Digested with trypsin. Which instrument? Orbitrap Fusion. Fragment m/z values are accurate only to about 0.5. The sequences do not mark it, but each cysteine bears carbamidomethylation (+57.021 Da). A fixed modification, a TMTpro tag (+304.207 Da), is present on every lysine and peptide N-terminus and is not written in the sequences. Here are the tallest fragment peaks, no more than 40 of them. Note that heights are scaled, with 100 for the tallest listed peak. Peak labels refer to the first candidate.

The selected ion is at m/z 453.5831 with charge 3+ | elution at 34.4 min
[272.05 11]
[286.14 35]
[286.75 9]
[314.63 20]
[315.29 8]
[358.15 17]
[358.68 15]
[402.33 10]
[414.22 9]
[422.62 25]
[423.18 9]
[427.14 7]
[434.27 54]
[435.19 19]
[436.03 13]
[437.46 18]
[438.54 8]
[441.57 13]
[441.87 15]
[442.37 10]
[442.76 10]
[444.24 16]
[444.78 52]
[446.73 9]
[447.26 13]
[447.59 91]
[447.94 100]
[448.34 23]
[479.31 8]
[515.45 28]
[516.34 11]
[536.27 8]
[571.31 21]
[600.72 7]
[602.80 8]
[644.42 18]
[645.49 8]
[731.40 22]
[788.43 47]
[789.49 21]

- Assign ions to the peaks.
  286.14 = b2(2+) | 314.63 = b3(2+) | 358.15 = b4(2+) | 402.33 = y3 | 422.62 = b5(2+) | 434.27 = b1 | 435.19 = b1+i | 447.94 = prec-H2O(3+) | 479.31 = b6(2+) | 515.45 = y4 | 516.34 = y4+i | 536.27 = b7(2+) | 571.31 = b2 | 644.42 = y5 | 645.49 = y5+i | 731.40 = y6 | 788.43 = y7 | 789.49 = y7+i

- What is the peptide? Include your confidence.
  #1 EHGSELNLR, near certain, 99%

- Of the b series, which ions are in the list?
  b1, b2, b3, b4, b5, b6 and b7.

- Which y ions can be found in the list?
  y3, y4, y5, y6 and y7.

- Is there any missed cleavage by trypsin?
  No missed cleavages.

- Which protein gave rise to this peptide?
  Glucose-6-phosphate isomerase (GPI, A0A1D5Q5F5), residues 61 to 69.